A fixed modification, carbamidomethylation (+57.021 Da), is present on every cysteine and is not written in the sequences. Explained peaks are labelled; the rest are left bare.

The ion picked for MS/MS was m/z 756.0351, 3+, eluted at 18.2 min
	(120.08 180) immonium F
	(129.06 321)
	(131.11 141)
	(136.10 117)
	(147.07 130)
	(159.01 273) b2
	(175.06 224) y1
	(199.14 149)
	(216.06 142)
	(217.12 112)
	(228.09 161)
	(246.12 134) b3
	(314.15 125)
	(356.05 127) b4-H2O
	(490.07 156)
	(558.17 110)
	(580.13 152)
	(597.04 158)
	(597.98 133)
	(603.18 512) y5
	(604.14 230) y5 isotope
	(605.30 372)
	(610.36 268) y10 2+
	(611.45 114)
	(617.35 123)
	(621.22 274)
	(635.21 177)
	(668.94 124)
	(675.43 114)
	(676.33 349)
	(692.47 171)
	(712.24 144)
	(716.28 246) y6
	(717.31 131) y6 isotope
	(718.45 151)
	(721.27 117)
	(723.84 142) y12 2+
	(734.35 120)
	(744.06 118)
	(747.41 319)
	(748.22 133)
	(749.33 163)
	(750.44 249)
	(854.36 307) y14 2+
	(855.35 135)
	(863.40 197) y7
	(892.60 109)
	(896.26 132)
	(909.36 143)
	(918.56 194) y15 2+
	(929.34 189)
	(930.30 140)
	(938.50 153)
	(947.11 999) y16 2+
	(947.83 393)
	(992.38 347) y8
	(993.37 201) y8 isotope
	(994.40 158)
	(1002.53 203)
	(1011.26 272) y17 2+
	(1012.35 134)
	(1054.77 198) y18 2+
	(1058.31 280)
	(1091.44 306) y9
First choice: TGSQGQCTQVKVEFLGEQNR (firm, 99%)
Elemental formula: C93H152N30O34S | Precursor mass error: +1.2 ppm | Explained intensity: 42% | Bond coverage: 13 of 19 | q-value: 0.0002 | Taxon: Drosophila melanogaster | Order taken from the database: T1-G2, C7-T8, Q9-V10, G16-N19

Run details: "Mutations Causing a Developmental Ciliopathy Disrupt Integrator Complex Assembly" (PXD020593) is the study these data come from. Organisms in this study: Drosophila melanogaster and Homo sapiens. enzyme=trypsin. These spectra were measured on Orbitrap Fusion. Fragments were measured at unit resolution, so match them within 0.5 m/z.